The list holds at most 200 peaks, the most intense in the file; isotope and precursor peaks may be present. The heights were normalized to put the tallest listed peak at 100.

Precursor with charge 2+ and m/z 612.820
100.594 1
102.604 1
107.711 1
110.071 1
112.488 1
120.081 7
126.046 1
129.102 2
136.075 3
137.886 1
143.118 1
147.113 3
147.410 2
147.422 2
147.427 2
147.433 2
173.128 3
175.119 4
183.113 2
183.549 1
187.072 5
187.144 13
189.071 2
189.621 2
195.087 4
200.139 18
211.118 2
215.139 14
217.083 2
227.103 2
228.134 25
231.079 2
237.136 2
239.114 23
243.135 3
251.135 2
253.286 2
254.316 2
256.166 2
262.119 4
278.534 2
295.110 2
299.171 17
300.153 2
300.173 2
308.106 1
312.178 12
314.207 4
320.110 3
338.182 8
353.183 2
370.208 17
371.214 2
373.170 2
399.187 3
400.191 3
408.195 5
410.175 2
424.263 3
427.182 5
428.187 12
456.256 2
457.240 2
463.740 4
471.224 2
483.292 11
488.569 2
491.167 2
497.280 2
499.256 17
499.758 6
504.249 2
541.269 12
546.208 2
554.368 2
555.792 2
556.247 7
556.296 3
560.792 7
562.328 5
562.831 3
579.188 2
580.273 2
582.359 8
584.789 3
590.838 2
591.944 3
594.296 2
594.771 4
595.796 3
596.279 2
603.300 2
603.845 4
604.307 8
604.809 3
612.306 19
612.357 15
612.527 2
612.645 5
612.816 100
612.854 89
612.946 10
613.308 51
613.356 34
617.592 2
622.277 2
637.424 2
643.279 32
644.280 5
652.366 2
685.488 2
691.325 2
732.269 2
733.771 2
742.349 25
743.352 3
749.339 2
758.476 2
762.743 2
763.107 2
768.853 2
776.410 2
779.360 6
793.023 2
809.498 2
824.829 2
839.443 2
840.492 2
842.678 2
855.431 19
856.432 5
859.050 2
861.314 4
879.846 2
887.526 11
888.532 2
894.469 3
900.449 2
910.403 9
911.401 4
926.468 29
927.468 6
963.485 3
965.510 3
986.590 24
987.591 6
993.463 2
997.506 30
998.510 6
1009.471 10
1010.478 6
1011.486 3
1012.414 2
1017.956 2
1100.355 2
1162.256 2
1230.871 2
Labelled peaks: y1 +R (175.12), y2 +H (312.18), y4 +ED (556.25), y5 +S (643.28), y6 +V (742.35), y7 +L (855.43), y8 +A (926.47), y8++ (463.74), y9 +A (997.51), y9++ (499.26), b2 +NL (228.13), b3 +A (299.17), b4 +A (370.21), b5 +L (483.29), b6 +V (582.36), y3-NH3 (410.18), b4-NH3 (353.18), b7-NH3 (652.37), a2 (200.14), a6 (554.37), p-NH3++ (604.31), p++ (612.82), internal SE (217.08), internal LAA (256.17), imm. H (110.07), b3 isotope (300.17), b4 isotope (371.21), y9++ isotope (499.76), p-NH3++ isotope (604.81), y5 isotope (644.28), y6 isotope (743.35), y7 isotope (856.43), y8 isotope (927.47), y9 isotope (998.51)
Interpretation: NLAALVSEDHR
Confidence in the match: 99%
Modifications: none
Theoretical neutral mass: 1223.6258 Da
Residues the ladder does not order: N1-L2, E8-D9
Probable second peptide in the scan: TLVMTSMPSEK [z=2] - y1 (147.11), b2 (215.14), b3 (314.21), y7 (779.36), y8 (910.40), y9 (1009.47)

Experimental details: Sample conditions: run type: standard. Spectra were acquired by HCD fragmentation. Sample: chemically synthesised peptides.